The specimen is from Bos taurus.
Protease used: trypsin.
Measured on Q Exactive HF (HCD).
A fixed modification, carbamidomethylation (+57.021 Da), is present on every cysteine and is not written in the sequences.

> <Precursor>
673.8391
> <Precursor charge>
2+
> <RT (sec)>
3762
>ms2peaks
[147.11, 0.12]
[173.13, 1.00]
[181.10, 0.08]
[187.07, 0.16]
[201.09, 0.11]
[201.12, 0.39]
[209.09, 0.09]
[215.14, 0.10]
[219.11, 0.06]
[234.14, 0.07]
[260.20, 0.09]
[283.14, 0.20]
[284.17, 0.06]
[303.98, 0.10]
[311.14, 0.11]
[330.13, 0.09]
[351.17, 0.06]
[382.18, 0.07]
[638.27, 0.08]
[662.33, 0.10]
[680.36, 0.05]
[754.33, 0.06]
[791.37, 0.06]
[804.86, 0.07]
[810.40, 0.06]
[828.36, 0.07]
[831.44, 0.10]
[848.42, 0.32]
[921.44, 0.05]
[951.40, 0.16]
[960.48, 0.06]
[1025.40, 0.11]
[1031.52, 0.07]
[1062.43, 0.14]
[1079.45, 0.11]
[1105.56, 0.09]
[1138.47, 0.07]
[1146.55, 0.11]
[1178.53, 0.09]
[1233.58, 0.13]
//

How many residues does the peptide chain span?
Residue count: 12.

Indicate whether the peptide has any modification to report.
No, none to report.

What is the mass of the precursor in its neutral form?
With 1.00728 as the proton mass, (m/z − 1.00728) × 2 = 1345.664 Da.

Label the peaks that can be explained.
{"y1 +K": 147.11, "y7": 831.44, "y8 +E": 960.48, "y9 +A": 1031.52, "y10 +D": 1146.55, "y11 +S": 1233.58, "b2 +IS": 201.12, "y6-NH3++": 351.17, "a2": 173.13, "int EAE": 330.13}

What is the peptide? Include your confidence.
{"ISDAELEAELEK": 0.99}
Probable second peptide in the scan: TVYFAEEVQCEGSSFHK [z=3] - y2 284.17, y7 791.37, y8 951.40, y9 1079.45, y10 1178.53